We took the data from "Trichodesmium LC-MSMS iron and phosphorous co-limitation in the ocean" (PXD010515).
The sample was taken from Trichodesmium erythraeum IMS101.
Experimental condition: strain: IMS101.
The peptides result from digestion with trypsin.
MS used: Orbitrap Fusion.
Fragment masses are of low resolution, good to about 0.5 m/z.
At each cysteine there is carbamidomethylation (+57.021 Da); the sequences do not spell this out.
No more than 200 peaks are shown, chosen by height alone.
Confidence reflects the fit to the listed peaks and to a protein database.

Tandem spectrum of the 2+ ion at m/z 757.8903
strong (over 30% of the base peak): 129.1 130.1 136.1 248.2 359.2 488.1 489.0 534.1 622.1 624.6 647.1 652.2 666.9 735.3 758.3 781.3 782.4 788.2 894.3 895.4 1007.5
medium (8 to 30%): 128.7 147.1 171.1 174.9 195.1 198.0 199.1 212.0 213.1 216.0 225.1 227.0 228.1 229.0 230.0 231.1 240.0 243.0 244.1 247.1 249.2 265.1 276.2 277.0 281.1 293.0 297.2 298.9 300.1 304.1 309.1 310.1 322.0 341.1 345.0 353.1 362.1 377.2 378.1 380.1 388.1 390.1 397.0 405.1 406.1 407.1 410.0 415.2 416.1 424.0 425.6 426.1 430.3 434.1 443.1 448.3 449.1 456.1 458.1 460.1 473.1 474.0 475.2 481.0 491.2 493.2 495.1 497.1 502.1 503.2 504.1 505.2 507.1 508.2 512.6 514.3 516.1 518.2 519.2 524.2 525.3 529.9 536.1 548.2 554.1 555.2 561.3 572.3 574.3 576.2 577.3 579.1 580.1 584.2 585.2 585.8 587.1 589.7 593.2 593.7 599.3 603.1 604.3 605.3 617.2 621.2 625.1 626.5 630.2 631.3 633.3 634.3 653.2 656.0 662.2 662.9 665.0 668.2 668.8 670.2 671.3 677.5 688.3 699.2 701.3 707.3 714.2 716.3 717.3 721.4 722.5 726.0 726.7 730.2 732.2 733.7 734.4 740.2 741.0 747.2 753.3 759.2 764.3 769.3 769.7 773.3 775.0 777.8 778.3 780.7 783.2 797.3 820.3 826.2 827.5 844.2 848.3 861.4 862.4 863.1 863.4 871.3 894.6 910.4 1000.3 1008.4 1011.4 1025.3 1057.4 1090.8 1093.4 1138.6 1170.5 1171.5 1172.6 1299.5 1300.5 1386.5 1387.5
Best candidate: KSEYLLEFQETK [99%]
Modifications: none; Calculated monoisotopic mass: 1513.7664 Da; Precursor error: -0.2 ppm; Taxon: Trichodesmium erythraeum; Measured neutral mass: 1513.766 Da
Annotation: 129.1: y1-H2O | 136.1: Imm-Y | 198.0: b2-H2O | 199.1: b2-NH3 | 216.0: b2 | 248.2: y2 | 488.1: y4-NH3 | 505.2: y4 | 508.2: b4 | 621.2: b5 | 652.2: y5 | 653.2: y5 13C | 716.3: b6-H2O | 734.4: b6 | 781.3: y6 | 863.4: b7 | 894.3: y7 | 1007.5: y8 | 1008.4: y8 13C | 1138.6: b9 | 1170.5: y9 | 1299.5: y10 | 1300.5: y10 13C | 1386.5: y11